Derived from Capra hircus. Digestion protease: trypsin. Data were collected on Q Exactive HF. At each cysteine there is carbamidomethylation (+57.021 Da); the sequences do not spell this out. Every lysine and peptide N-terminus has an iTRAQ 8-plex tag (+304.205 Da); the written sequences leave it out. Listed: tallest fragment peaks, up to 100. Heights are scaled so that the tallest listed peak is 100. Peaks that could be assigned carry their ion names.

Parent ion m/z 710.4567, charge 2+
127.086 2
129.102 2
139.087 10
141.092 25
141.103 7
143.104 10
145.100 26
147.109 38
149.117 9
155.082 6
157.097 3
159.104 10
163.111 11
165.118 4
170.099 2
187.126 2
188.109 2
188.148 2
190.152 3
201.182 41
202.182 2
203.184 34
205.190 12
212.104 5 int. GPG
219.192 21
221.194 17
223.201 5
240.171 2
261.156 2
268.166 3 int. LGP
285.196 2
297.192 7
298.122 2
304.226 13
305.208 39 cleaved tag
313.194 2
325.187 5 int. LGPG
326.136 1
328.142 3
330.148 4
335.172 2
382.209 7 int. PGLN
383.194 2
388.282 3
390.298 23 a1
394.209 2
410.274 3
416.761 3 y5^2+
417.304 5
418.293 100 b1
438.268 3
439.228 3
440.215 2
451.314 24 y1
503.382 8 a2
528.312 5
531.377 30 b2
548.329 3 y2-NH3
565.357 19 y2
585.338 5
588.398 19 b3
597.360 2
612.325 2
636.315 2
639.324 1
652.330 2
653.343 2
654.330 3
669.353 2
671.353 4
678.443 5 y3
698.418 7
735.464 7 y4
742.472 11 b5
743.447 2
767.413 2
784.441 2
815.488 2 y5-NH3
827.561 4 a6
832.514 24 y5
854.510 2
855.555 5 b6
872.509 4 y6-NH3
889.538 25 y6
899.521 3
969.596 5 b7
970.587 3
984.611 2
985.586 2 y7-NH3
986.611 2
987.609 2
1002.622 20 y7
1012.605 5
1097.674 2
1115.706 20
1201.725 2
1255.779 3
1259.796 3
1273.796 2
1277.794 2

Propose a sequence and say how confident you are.
ILGPGLNK [99%]

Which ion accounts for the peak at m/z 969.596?
m/z 969.596: b7, the first 7 residues (ILGPGLN), charge 1+.

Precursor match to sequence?
Error -5.8 ppm vs. calculated m/z 710.4608.

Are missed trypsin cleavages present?
No missed sites.

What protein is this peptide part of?
Ribosomal protein (A0A8C2PBL9), residues 122 to 129; the same sequence is also encoded elsewhere (other genes: 17).